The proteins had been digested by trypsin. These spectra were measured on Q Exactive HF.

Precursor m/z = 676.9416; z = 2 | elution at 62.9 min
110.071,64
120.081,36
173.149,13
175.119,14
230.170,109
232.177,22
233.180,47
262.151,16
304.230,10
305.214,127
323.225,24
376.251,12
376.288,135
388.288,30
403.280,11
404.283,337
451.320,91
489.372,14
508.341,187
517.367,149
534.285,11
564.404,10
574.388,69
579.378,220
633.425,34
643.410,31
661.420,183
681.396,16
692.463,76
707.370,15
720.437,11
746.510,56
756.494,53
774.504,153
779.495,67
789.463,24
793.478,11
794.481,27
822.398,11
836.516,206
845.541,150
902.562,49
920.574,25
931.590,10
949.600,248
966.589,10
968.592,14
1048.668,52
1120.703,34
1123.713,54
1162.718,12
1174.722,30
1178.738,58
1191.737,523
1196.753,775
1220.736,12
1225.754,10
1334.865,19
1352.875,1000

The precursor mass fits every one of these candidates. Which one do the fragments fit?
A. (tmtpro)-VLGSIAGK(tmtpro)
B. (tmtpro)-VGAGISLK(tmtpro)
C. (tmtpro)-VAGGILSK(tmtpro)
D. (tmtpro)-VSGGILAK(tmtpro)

Which one? A, (tmtpro)-VLGSIAGK(tmtpro). The b and y ions that match come to 14 for A, 6 for B, 4 for C and 5 for D.

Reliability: 0.99
Ions assigned: tag ion at 305.214; a1 at 376.288; b1 at 404.283; y1 at 451.320; a2 at 489.372; y2 at 508.341; b2 at 517.367; b3 at 574.388; y3 at 579.378; a4 at 633.425; b4-H2O at 643.410; b4 at 661.420; y4 at 692.463; a5 at 746.510; b5-H2O at 756.494; b5 at 774.504; y5 at 779.495; y6 at 836.516; b6 at 845.541; b7 at 902.562; y7-H2O at 931.590; y7 at 949.600; p at 1352.875